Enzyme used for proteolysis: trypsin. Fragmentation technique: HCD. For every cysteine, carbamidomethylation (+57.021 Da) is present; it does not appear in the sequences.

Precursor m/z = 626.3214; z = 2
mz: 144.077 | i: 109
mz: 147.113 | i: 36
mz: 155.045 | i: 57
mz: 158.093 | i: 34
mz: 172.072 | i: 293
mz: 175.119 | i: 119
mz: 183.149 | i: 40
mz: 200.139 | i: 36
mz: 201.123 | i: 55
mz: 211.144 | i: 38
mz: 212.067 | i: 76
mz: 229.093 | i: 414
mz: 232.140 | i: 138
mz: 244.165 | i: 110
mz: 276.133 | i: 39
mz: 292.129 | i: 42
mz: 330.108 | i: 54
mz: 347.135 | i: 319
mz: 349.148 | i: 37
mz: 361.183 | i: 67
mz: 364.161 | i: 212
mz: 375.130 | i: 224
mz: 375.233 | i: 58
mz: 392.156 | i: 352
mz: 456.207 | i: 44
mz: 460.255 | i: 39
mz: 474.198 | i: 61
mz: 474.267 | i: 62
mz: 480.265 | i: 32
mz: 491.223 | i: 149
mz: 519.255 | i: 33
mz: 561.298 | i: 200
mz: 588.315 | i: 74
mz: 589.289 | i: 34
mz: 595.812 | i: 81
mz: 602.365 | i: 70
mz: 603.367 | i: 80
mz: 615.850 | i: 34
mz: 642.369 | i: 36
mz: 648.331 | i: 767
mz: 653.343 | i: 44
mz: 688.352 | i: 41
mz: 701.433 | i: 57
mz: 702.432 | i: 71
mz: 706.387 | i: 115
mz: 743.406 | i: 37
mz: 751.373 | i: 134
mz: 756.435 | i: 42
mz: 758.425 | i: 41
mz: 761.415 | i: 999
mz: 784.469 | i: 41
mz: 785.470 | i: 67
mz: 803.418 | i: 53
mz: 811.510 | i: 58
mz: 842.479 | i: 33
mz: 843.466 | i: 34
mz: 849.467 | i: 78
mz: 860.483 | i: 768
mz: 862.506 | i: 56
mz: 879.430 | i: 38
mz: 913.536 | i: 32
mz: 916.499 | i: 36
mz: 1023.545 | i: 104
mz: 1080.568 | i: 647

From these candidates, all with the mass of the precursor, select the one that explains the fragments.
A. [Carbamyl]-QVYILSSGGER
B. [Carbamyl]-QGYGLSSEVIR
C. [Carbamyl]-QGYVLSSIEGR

It is C, [Carbamyl]-QGYVLSSIEGR. The b and y ions that match come to 4 for A, 7 for B and 14 for C.

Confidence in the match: 99%
Marked peaks:
y1	175.119
y2	232.140
y3	361.183
y4	474.267
y5	561.298
y6	648.331
y7	761.415
y8	860.483
y9	1023.545
y10	1080.568
b1	172.072
b2	229.093
b3	392.156
b4	491.223
y1-NH3	158.093
y7-H2O	743.406
y8-H2O	842.479
b2-NH3	212.067
b3-NH3	375.130
b4-NH3	474.198
a1	144.077
a3	364.161
int LS	201.123